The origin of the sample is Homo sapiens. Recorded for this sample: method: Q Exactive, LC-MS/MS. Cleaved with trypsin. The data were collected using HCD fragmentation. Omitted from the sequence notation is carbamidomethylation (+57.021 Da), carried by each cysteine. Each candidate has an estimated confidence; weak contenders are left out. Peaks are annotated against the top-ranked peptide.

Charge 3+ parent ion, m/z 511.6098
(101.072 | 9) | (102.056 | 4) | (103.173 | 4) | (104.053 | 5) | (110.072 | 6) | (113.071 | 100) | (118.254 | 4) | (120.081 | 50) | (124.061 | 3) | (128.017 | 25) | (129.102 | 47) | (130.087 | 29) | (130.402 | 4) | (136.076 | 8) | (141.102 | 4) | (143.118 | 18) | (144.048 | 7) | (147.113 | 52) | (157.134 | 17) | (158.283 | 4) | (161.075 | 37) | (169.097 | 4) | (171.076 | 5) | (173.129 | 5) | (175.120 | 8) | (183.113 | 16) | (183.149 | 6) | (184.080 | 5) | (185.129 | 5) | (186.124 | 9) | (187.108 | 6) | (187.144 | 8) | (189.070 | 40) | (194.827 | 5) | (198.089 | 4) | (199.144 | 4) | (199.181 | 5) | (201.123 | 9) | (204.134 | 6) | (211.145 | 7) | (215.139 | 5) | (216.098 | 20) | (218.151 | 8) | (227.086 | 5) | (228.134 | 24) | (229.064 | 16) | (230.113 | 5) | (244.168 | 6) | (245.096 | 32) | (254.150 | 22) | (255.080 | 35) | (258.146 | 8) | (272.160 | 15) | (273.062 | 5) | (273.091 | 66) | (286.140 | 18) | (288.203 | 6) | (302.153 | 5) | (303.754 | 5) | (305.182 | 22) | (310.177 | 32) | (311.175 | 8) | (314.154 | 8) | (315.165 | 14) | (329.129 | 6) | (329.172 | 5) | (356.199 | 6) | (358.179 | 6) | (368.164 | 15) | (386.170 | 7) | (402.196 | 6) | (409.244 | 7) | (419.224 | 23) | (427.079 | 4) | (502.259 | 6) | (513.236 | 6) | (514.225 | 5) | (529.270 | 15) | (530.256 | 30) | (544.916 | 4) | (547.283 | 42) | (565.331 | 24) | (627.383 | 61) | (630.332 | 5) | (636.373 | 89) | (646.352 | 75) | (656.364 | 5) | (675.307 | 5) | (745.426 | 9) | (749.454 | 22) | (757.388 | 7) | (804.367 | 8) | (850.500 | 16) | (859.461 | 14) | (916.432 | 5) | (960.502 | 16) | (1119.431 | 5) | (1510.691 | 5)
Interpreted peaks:
101.072	imm(Q)
104.053	imm(M)
129.102	y_1-H2O
130.087	y_1-NH3
147.113	y_1
161.075	a_2
186.124	y_2-H2O
187.108	y_2-NH3
189.070	b_2
204.134	y_2
254.150	internal LSA-H2O
272.160	internal LSA
302.153	b_3
305.182	y_3
315.165	y_6-NH3++
402.196	y_4-NH3
419.224	y_4
529.270	y_5-H2O
530.256	y_5-NH3
547.283	y_5
646.352	y_6
745.426	y_7
859.461	y_8
960.502	y_9
Candidates, best first:
1. GMLSAITNVVQNTGK | very high, 99%
Modifications: none
Elemental formula: C64H113N19O22S
Share of listed intensity explained: 35%
From protein: Protein NOXP20 (FAM114A1, Q8IWE2)
Location: 207-221
Precursor neutral mass: 1531.808 Da
Residues whose order the peaks leave open: G1-M2, S4-I6